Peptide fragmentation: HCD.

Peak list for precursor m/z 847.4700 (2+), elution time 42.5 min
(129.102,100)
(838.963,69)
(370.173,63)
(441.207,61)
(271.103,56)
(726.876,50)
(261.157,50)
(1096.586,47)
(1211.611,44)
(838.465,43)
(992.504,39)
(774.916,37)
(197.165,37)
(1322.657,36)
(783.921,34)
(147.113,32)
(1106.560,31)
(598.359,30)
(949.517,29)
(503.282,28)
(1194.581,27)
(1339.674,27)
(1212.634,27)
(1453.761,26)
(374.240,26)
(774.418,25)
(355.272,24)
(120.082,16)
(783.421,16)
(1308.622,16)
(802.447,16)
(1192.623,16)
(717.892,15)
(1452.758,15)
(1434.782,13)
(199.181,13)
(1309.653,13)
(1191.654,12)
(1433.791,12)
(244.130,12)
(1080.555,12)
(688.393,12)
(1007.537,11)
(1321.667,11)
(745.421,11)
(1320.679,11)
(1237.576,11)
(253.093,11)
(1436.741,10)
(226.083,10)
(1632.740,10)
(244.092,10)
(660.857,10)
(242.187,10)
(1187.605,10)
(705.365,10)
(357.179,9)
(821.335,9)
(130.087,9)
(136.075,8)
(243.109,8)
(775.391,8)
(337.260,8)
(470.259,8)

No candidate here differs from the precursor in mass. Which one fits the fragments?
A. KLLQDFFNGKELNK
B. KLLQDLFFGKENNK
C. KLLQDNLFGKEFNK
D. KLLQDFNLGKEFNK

The peptide is KLLQDFFNGKELNK (A). b and y ions matched to peaks: 22 for A, 13 for B, 13 for C and 15 for D.

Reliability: 0.99
Peak assignments: y1-H2O 129.10 | precursor-NH3++ 838.96 | y12++ 726.88 | y2 261.16 | y9 1096.59 | y10 1211.61 | precursor-H2O++ 838.47 | y13-NH3++ 774.92 | y11-NH3 1322.66 | y1 147.11 | b5 598.36 | y8 949.52 | y4 503.28 | y10-NH3 1194.58 | y11 1339.67 | y3 374.24 | b13++ 774.42 | b3 355.27 | immonium F 120.08 | y13++ 783.42 | y7 802.45 | y12 1452.76 | b12 isotope 1434.78 | b10 1191.65 | b12 1433.79 | y2-NH3 244.13 | y6 688.39 | y11-H2O 1321.67 | b6 745.42 | b11 1320.68 | internal QD 244.09 | b11++ 660.86 | b2 242.19 | internal LQD 357.18 | y1-NH3 130.09 | b3-H2O 337.26